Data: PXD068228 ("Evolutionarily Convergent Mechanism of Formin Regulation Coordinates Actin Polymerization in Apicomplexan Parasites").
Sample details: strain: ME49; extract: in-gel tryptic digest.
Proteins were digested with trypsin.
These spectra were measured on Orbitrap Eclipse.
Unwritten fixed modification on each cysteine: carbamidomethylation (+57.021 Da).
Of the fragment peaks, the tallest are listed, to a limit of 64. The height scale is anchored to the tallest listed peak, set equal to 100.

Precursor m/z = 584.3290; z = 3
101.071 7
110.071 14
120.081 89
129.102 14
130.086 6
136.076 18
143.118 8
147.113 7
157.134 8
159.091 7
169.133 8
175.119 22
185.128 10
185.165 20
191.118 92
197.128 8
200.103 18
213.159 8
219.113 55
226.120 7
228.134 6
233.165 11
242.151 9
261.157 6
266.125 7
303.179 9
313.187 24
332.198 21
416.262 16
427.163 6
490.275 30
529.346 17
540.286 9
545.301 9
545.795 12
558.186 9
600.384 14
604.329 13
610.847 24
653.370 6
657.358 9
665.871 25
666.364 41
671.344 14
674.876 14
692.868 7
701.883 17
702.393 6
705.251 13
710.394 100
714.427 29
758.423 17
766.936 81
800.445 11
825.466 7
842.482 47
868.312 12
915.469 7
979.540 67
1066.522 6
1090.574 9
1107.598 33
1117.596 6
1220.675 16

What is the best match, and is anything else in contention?
AFLAQLQHQNALLQR
Conf.: 99%
Alternatives: none

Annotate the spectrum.
175.12 y1
303.18 y2
416.26 y3
529.35 y4
600.38 y5
714.43 y6
842.48 y7
979.54 y8
490.28 y8++
1107.60 y9
1220.68 y10
610.85 y10++
674.88 y11++
710.39 y12++
766.94 y13++
219.11 b2
332.20 b3
825.47 y7-NH3
1090.57 y9-NH3
545.80 y9-NH3++
666.36 y11-NH3++
701.88 y12-NH3++
758.42 y13-NH3++
191.12 a2
157.13 internal-LA-CO
185.13 internal-LA
200.10 internal-AQ
233.17 internal-FL-CO
242.15 internal-QL
261.16 internal-FL
266.13 internal-QH
313.19 internal-LAQ
101.07 immonium Q
110.07 immonium H
120.08 immonium F

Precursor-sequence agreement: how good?
Calculated m/z 584.3286 implies an error of +0.8 ppm.